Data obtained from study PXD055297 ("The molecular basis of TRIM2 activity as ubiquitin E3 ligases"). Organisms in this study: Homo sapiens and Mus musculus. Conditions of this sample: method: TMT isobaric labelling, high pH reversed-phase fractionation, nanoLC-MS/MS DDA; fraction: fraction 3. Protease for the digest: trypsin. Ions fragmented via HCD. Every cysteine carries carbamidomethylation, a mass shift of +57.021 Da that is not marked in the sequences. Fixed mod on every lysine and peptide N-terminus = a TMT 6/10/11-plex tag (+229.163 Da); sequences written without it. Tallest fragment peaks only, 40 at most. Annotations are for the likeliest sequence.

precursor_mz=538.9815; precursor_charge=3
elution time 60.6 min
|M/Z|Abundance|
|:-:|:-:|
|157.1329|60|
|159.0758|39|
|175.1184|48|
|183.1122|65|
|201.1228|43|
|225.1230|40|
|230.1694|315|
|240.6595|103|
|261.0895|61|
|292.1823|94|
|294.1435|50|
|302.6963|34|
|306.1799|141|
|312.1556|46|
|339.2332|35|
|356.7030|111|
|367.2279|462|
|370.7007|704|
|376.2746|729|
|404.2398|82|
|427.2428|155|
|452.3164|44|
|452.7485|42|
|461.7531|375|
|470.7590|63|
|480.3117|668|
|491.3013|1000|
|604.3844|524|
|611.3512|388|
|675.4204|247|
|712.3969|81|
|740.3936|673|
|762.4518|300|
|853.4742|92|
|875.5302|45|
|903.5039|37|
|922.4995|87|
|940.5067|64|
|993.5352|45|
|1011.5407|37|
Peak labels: y2 491.3013, y1 376.2746, b4²⁺ 370.7007, b4 740.3936, b2 480.3117, y3 604.3844, b1 367.2279, b3 611.3512, b6-H2O²⁺ 461.7531, whole tag 230.1694, y5 762.4518, y4 675.4204, b5²⁺ 427.2428, b3²⁺ 306.1799, b2²⁺ 240.6595, b5 853.4742, b6-H2O 922.4995, a4 712.3969, internal-LS-H2O 183.1122, b6 940.5067, b6²⁺ 470.7590, internal-ME 261.0895, b7-H2O 993.5352, y6 875.5302, a2 452.3164, internal-LS 201.1228, internal-SA 159.0758, b7 1011.5407, a1 339.2332, y3²⁺ 302.6963
Shortlist:
- HLMELSALDK, confident, 99%
Modified residues: only the fixed ones
Formula: C66[13C]8H125N15[15N]2O20S
Error: +0.6 ppm
Matched intensity: 93%
Backbone bonds with an ion: 9 of 9
Species: Mus musculus
Order taken from the database: none